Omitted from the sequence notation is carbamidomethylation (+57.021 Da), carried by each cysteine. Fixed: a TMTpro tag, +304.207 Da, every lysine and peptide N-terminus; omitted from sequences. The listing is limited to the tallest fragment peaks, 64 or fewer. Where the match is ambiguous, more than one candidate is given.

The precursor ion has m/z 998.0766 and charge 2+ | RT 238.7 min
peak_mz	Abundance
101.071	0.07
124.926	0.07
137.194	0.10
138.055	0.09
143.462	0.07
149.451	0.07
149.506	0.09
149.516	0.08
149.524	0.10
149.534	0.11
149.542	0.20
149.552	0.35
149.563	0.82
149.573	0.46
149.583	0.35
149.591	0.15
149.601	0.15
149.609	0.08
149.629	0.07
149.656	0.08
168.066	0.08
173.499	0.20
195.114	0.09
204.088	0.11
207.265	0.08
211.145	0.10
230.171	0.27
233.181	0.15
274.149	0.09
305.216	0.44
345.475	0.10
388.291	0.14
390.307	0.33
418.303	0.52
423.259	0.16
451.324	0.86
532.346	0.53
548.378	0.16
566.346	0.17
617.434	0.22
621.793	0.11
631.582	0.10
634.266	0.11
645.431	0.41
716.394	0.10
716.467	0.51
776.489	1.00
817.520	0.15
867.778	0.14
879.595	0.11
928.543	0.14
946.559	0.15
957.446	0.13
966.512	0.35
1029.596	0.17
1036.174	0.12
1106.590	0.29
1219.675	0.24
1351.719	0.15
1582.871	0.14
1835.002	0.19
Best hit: LNIATECLPLDK
Estimated probability: 0.99
Competing matches: -
Modifications: only the fixed ones
Precursor error: +1.0 ppm
Matched intensity: 46%
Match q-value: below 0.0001
From protein: tRNA methyltransferase 10 homolog C (Trmt10c, Q3UFY8)
Protein's organism: Mus musculus
Precursor neutral mass: 1994.139 Da
Order taken from the database: P9-L10
Fragment ions: 211.15 (internal LP) | 305.22 (tag ion) | 390.31 (a(1)) | 418.30 (b(1)) | 451.32 (y(1)) | 532.35 (b(2)) | 566.35 (y(2)) | 617.43 (a(3)) | 645.43 (b(3)) | 716.47 (b(4)) | 776.49 (y(4)) | 817.52 (b(5)) | 928.54 (b(6)-H2O) | 946.56 (b(6)) | 1106.59 (b(7)) | 1219.68 (b(8))

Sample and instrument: The origin of the sample is Mus musculus. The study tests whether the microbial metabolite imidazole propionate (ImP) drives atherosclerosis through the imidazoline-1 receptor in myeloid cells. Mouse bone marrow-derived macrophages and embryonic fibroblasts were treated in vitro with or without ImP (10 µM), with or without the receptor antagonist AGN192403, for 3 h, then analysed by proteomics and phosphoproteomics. Proteolysis: trypsin. Mass spectrometer: Orbitrap Fusion. Fragmentation method: HCD.